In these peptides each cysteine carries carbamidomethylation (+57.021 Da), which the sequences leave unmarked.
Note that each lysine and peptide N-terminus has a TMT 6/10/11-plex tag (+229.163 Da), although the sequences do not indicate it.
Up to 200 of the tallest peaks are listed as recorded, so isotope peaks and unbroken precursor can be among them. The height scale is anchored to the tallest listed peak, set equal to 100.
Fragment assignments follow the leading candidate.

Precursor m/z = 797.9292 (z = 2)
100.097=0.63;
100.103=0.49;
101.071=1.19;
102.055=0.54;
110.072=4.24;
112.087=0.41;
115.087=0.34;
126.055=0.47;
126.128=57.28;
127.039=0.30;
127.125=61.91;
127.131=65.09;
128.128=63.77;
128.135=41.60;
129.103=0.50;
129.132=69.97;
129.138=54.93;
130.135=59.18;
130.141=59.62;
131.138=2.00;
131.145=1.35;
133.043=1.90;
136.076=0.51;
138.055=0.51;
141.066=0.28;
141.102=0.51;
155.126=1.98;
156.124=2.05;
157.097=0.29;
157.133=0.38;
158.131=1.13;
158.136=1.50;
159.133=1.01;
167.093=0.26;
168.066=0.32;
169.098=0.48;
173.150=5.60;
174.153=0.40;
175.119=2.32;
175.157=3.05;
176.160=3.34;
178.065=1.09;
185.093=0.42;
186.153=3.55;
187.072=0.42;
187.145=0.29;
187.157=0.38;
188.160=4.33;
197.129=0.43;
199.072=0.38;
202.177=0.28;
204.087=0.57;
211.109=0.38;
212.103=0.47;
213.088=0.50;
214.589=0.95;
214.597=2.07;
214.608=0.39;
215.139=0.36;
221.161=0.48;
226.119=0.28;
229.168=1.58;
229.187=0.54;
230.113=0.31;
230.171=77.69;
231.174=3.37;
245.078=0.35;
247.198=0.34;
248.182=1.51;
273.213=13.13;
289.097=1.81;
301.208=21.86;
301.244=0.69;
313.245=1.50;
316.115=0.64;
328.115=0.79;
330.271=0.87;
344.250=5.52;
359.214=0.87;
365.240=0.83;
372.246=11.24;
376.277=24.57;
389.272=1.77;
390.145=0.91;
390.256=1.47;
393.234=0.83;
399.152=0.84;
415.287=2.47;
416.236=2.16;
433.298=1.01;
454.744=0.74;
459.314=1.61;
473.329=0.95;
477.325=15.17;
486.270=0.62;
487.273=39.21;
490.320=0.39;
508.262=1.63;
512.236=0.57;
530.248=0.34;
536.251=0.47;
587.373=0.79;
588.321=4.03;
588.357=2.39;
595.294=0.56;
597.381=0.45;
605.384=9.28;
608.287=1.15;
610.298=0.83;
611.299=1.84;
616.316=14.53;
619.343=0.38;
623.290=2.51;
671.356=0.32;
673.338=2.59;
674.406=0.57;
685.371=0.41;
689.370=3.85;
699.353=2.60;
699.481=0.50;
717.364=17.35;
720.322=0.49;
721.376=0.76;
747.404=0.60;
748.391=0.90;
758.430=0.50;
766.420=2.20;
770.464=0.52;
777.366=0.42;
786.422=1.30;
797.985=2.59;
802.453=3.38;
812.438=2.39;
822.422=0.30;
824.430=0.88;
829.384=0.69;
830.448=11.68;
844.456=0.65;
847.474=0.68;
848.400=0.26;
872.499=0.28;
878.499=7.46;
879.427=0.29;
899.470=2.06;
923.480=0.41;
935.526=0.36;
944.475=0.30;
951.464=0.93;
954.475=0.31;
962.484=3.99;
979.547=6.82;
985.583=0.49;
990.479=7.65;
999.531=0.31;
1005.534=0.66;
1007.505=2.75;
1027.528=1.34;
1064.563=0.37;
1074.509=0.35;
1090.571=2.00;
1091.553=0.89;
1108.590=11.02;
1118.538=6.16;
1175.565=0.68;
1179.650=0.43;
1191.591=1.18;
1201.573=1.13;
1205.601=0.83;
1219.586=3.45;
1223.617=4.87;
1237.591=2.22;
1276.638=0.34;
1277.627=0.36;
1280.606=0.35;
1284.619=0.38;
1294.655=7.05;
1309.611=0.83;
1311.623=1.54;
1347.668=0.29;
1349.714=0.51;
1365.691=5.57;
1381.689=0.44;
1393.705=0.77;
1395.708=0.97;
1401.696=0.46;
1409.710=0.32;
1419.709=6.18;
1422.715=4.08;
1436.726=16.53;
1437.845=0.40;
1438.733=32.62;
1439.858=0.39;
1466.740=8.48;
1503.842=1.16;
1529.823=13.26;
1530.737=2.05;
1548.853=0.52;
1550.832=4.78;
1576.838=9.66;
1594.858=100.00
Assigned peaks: imm Q = 101.071 | imm E = 102.055 | reporter ion = 126.128 | reporter ion = 127.125 | reporter ion = 127.131 | reporter ion = 128.128 | reporter ion = 128.135 | reporter ion = 129.132 | reporter ion = 129.138 | reporter ion = 130.135 | reporter ion = 130.141 | reporter ion = 131.138 | reporter ion = 131.145 | imm C(cam) = 133.043 | tag ion = 230.171 | tag ion iso1 = 231.174 | a1 = 273.213 | b1 = 301.208 | internal-ADE = 316.115 | a2 = 344.250 | b2 = 372.246 | y1 = 376.277 | internal-CQT = 390.145 | y2-H2O = 459.314 | y2 = 477.325 | b3 = 487.273 | y3-H2O = 587.373 | a4 = 588.321 | y3-NH3 = 588.357 | y3 = 605.384 | b4 = 616.316 | a5 = 689.370 | b5-H2O = 699.353 | b5 = 717.364 | y4-H2O = 747.404 | y4-NH3 = 748.391 | a6 = 802.453 | b6-H2O = 812.438 | b6 = 830.448 | y5 = 878.499 | a7 = 962.484 | y6 = 979.547 | b7 = 990.479 | y7-H2O = 1090.571 | y7 = 1108.590 | b8 = 1118.538 | a9 = 1191.591 | b9-H2O = 1201.573 | y8-H2O = 1205.601 | b9 = 1219.586 | y8 = 1223.617 | y9-H2O = 1276.638 | y9-NH3 = 1277.627 | y9 = 1294.655 | precursor = 1594.858
Interpretation: AADETLCQTK
P(correct): 0.99
Modified residues: only the fixed ones
Monoisotopic mass: 1593.8438 Da
Precursor error: +0.0 ppm
Share of listed intensity explained: 81%
Protein: DNA ligase 3 (LIG3, P49916)
Location: 923-932
Protein's organism: Homo sapiens
Measured neutral mass: 1593.844 Da

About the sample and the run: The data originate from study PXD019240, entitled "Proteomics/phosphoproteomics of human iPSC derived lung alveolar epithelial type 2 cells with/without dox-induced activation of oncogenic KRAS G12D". The biological source of the sample is Homo sapiens. Proteolytic enzyme: trypsin. The data come from Q Exactive HF-X. The software merged each recognised isotope cluster into one peak at charge 1.